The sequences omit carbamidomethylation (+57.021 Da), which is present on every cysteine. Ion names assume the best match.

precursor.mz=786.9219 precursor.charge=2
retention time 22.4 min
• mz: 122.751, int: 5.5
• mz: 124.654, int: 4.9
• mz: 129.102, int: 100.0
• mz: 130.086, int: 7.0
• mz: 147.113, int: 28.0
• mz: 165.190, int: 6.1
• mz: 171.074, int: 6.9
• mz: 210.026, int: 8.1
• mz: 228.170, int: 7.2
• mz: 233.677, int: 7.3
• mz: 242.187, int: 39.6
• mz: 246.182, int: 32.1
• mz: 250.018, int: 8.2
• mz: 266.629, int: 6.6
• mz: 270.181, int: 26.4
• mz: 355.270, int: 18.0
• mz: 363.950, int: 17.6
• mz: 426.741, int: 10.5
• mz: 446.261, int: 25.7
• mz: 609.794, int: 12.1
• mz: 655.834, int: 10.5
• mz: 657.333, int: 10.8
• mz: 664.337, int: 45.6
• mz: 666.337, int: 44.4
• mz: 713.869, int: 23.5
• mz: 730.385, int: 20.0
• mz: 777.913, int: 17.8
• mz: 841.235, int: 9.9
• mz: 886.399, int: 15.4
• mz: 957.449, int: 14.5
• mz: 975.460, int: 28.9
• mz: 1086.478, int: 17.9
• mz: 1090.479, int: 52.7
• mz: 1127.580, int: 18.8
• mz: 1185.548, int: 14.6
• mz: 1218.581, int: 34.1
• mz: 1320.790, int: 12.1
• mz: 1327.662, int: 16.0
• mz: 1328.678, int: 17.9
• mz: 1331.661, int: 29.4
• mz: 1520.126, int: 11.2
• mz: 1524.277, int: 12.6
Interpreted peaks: 147.113 y1+ | 246.182 y2+ | 1218.581 y11+ | 609.794 y11++ | 1331.661 y12+ | 666.337 y12++ | 242.187 b2+ | 355.270 b3+ | 1327.662 b12+ | 664.337 b12++ | 713.869 b13++ | 129.102 y1-H2O+ | 130.086 y1-NH3+ | 228.170 y2-H2O+ | 657.333 y12-H2O++ | 777.913 parent-H2O++
Best match: KLIADNCASKEPVK
Probability correct: 80%
Close rivals: KLIADNCASKPEVK (5%)
These differ by one swap of neighbours.
Precursor neutral mass: 1571.829 Da

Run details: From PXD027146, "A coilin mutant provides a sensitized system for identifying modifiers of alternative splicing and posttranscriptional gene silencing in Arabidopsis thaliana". The sample was sourced from Arabidopsis thaliana. Recorded for this sample: strain: Col-0; material: seedlings; time: 2 weeks old. Digestion: trypsin. Run on Q Exactive, fragmented with HCD.